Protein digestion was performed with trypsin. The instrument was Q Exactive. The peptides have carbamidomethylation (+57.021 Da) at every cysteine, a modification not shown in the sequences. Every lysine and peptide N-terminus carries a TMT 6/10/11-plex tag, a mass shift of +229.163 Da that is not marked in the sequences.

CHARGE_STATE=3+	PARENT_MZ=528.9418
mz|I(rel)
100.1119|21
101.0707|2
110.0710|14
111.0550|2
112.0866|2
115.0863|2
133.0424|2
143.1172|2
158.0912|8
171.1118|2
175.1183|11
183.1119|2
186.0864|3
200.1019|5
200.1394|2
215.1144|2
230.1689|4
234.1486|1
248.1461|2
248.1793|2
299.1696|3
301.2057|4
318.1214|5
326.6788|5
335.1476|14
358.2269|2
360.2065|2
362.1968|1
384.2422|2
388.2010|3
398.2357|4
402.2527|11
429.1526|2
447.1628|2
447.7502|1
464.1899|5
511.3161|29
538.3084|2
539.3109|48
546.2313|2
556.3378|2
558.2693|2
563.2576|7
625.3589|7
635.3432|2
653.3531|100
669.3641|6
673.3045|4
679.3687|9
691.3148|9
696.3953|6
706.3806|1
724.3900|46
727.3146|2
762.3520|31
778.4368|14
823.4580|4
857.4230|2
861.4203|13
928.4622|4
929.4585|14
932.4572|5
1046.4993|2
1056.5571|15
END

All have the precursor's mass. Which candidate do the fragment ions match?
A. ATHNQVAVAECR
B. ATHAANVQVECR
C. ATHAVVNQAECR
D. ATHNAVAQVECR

Best fit: D

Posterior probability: 99%
Explained peaks: 101.0707 is Imm-Q | 110.0710 is Imm-H | 112.0866 is Imm-R-NH3 | 133.0424 is Imm-C(cam) | 143.1172 is internal AV-CO | 158.0912 is y1-NH3 | 171.1118 is internal AV | 175.1183 is y1 | 186.0864 is internal NA | 200.1019 is internal AQ | 230.1689 is whole tag | 299.1696 is internal VAQ | 301.2057 is b1 | 318.1214 is y2-NH3 | 335.1476 is y2 | 384.2422 is b2-H2O | 398.2357 is internal VAQV | 402.2527 is b2 | 447.1628 is y3-NH3 | 447.7502 is b7++ | 464.1899 is y3 | 511.3161 is a3 | 539.3109 is b3 | 546.2313 is y4-NH3 | 563.2576 is y4 | 625.3589 is a4 | 635.3432 is b4-H2O | 653.3531 is b4 | 673.3045 is y5-H2O | 691.3148 is y5 | 696.3953 is a5 | 706.3806 is b5-H2O | 724.3900 is b5 | 762.3520 is y6 | 823.4580 is b6 | 861.4203 is y7 | 932.4572 is y8 | 1046.4993 is y9